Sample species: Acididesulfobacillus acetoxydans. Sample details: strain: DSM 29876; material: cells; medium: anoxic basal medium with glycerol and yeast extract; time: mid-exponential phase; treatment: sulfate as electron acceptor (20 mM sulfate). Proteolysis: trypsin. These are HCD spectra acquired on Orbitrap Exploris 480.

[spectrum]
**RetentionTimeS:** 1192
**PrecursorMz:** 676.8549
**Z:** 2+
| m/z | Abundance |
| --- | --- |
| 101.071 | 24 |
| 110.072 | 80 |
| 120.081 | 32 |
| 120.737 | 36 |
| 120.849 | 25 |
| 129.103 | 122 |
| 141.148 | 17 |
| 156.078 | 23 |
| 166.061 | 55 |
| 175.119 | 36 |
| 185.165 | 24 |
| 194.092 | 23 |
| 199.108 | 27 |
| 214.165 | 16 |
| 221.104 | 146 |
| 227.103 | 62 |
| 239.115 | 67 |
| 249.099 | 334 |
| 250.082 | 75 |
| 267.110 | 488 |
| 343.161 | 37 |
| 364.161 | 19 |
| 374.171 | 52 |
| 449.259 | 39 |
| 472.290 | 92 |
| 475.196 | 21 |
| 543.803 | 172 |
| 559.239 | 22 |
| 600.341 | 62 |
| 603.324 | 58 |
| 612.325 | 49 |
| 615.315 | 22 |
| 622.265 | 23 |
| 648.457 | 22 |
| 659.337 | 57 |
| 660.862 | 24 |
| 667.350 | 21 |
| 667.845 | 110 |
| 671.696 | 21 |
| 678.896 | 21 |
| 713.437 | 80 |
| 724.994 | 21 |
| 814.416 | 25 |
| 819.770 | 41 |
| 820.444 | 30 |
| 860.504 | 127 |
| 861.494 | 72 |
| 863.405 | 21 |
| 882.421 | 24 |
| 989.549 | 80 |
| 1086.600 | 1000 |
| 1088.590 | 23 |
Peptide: EHPEFIQPLSR
Match confidence: 0.99
Lower-ranked matches: none
Modifications: none; Formula: C61H93N17O18; Calculated mass: 1351.6884 Da; Bonds covered: 8 of 10; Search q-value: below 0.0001; Protein match: Methionine--tRNA ligase (metG, A0A8S0WVU4); Residues: 207-217; Neutral mass: 1351.695 Da
Fragment annotation: 101.07 imm(Q), 110.07 imm(H), 120.08 imm(F), 175.12 y1, 199.11 int(PE-CO), 227.10 int(PE), 239.12 a2, 249.10 b2-H2O, 267.11 b2, 364.16 b3, 374.17 int(PEF), 472.29 y4, 475.20 b4-H2O, 543.80 y9(2+), 600.34 y5, 603.32 y10-H2O(2+), 612.33 y10(2+), 615.32 int(PEFIQ), 622.27 b5-H2O, 667.85 prec-H2O(2+), 713.44 y6, 860.50 y7, 863.41 b7-H2O, 989.55 y8, 1086.60 y9